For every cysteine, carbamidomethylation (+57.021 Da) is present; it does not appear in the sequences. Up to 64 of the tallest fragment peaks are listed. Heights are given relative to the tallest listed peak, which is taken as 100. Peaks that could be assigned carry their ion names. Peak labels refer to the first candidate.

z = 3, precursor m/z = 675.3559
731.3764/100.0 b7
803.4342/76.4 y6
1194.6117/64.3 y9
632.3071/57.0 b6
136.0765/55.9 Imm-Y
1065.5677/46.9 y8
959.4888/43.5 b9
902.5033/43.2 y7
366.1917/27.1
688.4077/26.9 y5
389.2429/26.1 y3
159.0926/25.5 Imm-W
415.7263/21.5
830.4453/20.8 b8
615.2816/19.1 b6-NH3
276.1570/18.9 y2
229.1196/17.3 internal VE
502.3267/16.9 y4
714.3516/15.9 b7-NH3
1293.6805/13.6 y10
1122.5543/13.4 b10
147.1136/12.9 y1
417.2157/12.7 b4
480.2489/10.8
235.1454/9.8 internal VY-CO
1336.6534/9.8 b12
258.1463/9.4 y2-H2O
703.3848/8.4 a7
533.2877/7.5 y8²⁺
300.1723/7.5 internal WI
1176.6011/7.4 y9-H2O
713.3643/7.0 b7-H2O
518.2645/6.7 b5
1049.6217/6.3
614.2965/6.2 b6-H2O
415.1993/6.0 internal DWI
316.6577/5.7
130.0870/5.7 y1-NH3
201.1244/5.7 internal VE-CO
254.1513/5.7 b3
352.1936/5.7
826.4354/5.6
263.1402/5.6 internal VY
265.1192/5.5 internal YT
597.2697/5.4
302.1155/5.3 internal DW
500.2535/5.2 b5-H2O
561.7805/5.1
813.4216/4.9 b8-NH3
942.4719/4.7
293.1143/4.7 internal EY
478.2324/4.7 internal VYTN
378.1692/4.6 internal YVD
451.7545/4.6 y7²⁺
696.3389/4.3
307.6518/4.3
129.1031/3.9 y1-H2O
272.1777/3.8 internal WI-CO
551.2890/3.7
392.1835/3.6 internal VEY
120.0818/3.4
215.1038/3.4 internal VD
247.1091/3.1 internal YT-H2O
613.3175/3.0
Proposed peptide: PGVYTNVVEYVDWILEK (confidence 99%)
Mods: none
Mass error: +7.7 ppm
Bond coverage: 14 of 16
Source protein: Coagulation factor XI (F11, P03951)
Protein positions: 605-621
Order not shown by the fragments: P1-V3

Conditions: Species sampled: Homo sapiens. The protease here was trypsin. Ions fragmented via HCD.